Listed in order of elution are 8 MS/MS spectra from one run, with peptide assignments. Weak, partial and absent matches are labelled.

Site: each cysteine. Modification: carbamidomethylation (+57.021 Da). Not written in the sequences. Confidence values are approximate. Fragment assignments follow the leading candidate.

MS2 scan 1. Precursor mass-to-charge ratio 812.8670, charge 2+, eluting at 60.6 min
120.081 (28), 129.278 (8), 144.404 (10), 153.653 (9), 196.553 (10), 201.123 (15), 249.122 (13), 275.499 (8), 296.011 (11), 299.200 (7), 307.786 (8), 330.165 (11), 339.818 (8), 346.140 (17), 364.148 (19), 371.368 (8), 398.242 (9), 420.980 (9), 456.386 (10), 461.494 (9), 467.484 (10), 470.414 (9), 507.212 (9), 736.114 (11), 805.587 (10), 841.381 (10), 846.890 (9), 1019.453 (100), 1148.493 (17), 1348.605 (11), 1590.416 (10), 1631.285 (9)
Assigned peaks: 120.081 = F immonium, 201.123 = internal SL, 249.122 = a(2), 330.165 = internal ESL, 346.140 = b(3)-H2O, 364.148 = b(3), 1019.453 = y(9), 1148.493 = y(10), 1348.605 = y(12)
Ranking:
1. FESLEPEMNSQASR (confidence 90%)
Elemental formula: C67H105N19O26S; Monoisotopic mass: 1623.7199 Da; Share of listed intensity explained: 52%

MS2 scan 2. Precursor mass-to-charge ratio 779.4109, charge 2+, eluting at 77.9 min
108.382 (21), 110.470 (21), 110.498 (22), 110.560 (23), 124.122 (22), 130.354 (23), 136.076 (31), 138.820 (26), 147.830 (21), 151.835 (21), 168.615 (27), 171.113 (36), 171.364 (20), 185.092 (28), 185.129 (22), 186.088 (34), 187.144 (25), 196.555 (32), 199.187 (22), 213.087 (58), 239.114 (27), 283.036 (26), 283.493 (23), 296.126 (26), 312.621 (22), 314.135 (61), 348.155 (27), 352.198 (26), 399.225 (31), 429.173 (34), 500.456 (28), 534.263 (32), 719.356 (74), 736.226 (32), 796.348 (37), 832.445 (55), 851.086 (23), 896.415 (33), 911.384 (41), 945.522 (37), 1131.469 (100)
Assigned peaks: 185.129 = b(2), 352.198 = b(4)-H2O, 719.356 = y(6), 832.445 = y(7), 945.522 = y(8)
Ranking:
1. IANADQLLTQDVEK (confidence 90%)
Elemental formula: C66H112N18O25; Monoisotopic mass: 1556.8046 Da; Share of listed intensity explained: 16%

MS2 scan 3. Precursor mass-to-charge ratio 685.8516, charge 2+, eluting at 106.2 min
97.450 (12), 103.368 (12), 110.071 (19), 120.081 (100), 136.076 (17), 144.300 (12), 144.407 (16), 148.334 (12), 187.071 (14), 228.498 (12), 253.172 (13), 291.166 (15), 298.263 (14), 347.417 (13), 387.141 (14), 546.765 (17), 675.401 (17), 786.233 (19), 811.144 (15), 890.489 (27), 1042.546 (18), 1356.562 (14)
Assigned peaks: 120.081 = F immonium, 187.071 = b(2), 291.166 = y(3), 675.401 = y(7), 890.489 = y(9)
Ranking:
1. EGFFTNGLTLGSK (confidence 90%)
Elemental formula: C62H95N15O20; Monoisotopic mass: 1369.6878 Da; Share of listed intensity explained: 41%

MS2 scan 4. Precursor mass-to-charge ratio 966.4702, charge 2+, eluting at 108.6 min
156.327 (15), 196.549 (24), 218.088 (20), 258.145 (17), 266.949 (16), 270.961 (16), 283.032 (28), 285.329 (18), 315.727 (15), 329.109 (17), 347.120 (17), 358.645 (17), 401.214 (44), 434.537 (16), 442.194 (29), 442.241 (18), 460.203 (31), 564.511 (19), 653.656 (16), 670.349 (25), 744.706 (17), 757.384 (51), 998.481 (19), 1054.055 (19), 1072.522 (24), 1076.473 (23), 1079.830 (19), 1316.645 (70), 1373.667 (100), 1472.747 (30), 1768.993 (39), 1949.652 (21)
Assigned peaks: 258.145 = internal SGL, 329.109 = b(4)-H2O, 347.120 = b(4), 401.214 = y(3), 442.194 = b(5)-H2O, 460.203 = b(5), 670.349 = y(6), 757.384 = y(7), 1072.522 = y(10), 1316.645 = y(12), 1373.667 = y(13), 1472.747 = y(14)
Ranking:
1. SDSGLVGPFSLDSPATPER (confidence 90%)
Elemental formula: C83H130N22O31; Monoisotopic mass: 1930.9272 Da; Share of listed intensity explained: 54%

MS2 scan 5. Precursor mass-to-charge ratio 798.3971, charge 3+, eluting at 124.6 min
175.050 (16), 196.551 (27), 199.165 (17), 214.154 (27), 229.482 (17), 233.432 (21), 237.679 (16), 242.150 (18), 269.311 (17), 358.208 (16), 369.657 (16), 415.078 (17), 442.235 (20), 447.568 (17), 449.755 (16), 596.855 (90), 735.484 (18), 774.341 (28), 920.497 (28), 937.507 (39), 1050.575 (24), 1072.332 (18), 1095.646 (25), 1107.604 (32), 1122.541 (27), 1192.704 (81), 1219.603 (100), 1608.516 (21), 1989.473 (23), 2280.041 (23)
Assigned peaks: 774.341 = b(7), 920.497 = y(8), 1122.541 = y(10), 1219.603 = y(11)
Ranking:
1. IICDNTGITSVPSDAFNVISNR (confidence 60%)

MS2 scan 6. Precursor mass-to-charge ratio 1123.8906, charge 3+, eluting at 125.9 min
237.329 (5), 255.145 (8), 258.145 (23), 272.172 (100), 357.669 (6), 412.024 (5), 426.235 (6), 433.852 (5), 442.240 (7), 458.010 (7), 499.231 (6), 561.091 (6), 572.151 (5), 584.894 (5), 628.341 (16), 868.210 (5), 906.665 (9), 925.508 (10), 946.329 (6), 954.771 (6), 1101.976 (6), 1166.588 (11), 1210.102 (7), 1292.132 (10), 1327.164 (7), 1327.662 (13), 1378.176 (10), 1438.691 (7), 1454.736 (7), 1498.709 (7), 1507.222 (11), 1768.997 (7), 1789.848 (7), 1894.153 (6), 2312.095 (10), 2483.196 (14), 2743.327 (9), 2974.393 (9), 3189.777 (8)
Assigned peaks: 255.145 = y(2)-NH3, 258.145 = b(3), 272.172 = y(2), 499.231 = b(5)-H2O, 628.341 = y(5), 925.508 = y(8), 1166.588 = y(22)(2+), 1210.102 = y(23)(2+), 1327.164 = y(25)(2+), 1327.662 = y(25)(2+) M+1, 1498.709 = y(28)-NH3(2+), 1507.222 = y(28)(2+)
Ranking:
1. SVAVCVTAYSPLGSGDRPWASPGEPSLLQDPR (confidence 90%)
Elemental formula: C147H229N41O48S; Monoisotopic mass: 3368.6459 Da; Share of listed intensity explained: 53%

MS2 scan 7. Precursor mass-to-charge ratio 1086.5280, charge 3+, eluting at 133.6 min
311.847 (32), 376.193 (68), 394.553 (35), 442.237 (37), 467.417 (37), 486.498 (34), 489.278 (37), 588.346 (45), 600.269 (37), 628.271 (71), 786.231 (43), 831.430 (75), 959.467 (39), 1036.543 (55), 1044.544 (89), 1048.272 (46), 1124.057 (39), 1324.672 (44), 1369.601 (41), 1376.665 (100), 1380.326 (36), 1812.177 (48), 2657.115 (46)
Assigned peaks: 376.193 = y(3), 489.278 = y(4), 588.346 = y(5), 628.271 = b(5), 831.430 = y(7), 1036.543 = b(9), 1044.544 = y(9), 1376.665 = y(12)
Ranking:
1. LDDHFPLVVWQTGSGTQSNMNVNEVISNR (confidence 90%)
Elemental formula: C140H217N41O47S; Monoisotopic mass: 3256.5571 Da; Share of listed intensity explained: 48%

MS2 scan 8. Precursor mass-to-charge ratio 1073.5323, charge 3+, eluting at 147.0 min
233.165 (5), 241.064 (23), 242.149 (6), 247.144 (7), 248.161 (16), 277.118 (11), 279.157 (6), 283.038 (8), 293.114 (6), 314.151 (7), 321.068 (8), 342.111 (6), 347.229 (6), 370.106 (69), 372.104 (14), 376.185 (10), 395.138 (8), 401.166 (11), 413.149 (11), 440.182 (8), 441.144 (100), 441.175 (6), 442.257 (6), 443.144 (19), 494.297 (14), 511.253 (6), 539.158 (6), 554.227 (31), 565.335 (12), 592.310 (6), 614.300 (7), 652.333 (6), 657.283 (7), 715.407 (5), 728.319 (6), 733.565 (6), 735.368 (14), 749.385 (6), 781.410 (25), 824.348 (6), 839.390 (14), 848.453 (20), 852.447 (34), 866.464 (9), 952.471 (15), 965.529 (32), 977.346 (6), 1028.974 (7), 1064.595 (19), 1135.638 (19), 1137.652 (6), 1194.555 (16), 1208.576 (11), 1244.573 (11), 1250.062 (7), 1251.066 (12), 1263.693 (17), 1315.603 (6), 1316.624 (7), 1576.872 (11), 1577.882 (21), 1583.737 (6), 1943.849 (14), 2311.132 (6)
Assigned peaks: 242.149 = internal AAV, 247.144 = b(2), 248.161 = y(2), 347.229 = y(3), 376.185 = b(3), 401.166 = internal PTSD, 440.182 = internal FEY, 494.297 = y(4), 565.335 = y(5), 652.333 = b(5), 735.368 = b(6)-H2O, 781.410 = y(7), 848.453 = b(7)-H2O, 852.447 = y(8), 866.464 = b(7), 965.529 = y(9), 1064.595 = y(10), 1135.638 = y(11), 1263.693 = y(13)
Ranking:
1. VFEYLTLLQCCPTSDGAGAAVLASEAFVTK (confidence 90%)
Elemental formula: C143H224N34O46S2; Monoisotopic mass: 3217.5675 Da; Share of listed intensity explained: 33%

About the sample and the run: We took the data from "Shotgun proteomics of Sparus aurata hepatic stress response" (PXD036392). Organism(s): Sparus aurata. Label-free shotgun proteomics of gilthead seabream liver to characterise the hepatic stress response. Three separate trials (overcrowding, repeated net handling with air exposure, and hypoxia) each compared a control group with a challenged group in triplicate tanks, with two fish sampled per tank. Sample details: material: liver; trial: net handling; time: 45 days. Proteins were digested with trypsin. Instrument for these spectra: Q Exactive.